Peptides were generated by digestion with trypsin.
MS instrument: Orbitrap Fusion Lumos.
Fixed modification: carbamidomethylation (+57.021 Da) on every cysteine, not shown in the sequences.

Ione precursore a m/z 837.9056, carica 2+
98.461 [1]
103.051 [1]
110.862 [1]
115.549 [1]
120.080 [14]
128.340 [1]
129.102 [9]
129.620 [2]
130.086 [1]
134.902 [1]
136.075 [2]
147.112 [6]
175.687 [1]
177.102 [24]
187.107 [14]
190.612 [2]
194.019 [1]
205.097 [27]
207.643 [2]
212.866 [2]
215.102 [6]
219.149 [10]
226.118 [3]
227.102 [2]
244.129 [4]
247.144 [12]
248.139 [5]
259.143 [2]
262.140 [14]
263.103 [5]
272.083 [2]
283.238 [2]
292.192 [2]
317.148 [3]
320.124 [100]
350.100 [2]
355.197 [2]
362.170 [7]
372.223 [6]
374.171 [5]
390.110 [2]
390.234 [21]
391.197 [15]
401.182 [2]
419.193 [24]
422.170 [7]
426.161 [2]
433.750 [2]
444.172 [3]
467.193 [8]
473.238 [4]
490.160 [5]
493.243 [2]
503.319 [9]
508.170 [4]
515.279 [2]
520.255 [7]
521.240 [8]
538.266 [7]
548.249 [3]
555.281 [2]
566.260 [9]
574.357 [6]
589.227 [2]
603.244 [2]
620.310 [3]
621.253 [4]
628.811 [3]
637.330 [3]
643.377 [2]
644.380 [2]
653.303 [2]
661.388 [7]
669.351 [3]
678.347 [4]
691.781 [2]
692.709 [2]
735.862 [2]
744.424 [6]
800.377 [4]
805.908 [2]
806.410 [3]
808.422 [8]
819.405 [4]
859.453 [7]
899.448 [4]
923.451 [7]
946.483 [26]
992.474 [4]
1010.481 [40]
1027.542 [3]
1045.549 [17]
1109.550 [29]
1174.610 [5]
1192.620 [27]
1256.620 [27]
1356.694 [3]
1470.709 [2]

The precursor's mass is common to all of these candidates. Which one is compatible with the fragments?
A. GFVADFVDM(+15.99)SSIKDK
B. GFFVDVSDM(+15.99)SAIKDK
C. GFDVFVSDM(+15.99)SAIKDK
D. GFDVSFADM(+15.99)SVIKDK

Answer: C, GFDVFVSDM(+15.99)SAIKDK.

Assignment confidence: 0.99
Fragment ions: 120.080 imm. F, 129.102 y1-H2O, 130.086 y1-NH3, 147.112 y1, 177.102 a2, 187.107 VS internal, 205.097 b2, 215.102 DV internal, 219.149 VF-CO internal, 244.129 y2-H2O, 247.144 VF internal, 262.140 y2, 263.103 FD internal, 320.124 b3, 350.100 SDM(+15.99) internal, 362.170 FDV internal, 372.223 y3-H2O, 390.234 y3, 391.197 a4, 401.182 b4-H2O, 419.193 b4, 503.319 y4, 538.266 a5, 548.249 b5-H2O, 555.281 y10++, 566.260 b5, 574.357 y5, 628.811 y11++, 643.377 y6-H2O, 661.388 y6, 678.347 y12++, 735.862 y13++, 744.424 y7-CH4SO, 805.908 prec-CH4SO++, 806.410 prec-CH4SO++ isotope, 808.422 y7, 859.453 y8-CH4SO, 923.451 y8, 946.483 y9-CH4SO, 992.474 y9-H2O, 1010.481 y9, 1045.549 y10-CH4SO, 1109.550 y10, 1192.620 y11-CH4SO, 1256.620 y11, 1470.709 y13